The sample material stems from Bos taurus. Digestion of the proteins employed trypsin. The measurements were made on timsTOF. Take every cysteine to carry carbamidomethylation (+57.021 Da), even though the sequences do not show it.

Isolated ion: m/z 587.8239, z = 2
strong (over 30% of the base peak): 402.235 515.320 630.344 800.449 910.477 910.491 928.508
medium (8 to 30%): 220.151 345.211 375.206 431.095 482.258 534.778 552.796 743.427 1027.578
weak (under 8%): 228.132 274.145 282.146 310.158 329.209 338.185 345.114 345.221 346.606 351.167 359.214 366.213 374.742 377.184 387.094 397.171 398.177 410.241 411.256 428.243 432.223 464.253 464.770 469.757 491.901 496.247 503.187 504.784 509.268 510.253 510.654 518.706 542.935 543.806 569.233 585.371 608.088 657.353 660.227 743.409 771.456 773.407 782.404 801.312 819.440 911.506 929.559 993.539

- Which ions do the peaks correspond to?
  y8 at 800.449; y9 at 928.508; y4 at 402.235; y6 at 630.344; y9-18 at 910.491; y5 at 515.320; y7 at 743.427; y10 at 1027.578; y3 at 345.211; b3 at 375.206; b4 at 432.223; VQ internal at 228.132

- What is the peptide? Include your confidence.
  FVQGLDIGPTK
Posterior probability: 99%